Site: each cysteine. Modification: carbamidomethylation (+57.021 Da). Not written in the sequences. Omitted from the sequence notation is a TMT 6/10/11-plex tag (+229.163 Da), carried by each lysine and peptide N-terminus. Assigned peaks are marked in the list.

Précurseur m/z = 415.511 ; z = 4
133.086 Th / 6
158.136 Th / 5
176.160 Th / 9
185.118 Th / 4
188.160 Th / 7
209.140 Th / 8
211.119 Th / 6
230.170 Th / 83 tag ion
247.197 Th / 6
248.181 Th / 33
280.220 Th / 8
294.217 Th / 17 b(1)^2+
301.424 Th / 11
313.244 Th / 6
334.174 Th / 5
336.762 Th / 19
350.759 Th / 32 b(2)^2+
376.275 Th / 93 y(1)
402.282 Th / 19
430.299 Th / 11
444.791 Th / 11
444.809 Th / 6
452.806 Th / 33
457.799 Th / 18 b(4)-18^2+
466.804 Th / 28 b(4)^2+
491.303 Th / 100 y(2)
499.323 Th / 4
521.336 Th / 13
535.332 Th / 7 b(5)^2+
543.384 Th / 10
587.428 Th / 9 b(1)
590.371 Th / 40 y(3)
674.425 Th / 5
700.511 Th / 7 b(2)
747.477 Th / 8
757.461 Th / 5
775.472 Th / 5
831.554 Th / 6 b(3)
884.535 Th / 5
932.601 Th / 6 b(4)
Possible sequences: {"KLMTHVDK": "very high, 99%"}
Modified residues: only the fixed ones; Matched intensity: 62%; Bonds covered: 7 of 7; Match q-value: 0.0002

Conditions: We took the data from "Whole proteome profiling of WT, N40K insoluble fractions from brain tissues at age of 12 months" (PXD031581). Species sampled: Mus musculus. The sample: run type: fraction series; material: hippocampus; time: 12 months of age; extract: RIPA-insoluble fraction (8 M urea, 2% SDS); tmt mix: wild type and N40K transgenic; fraction: 33. The proteins had been digested by trypsin. Fragmentation by HCD; spectra measured on Q Exactive HF.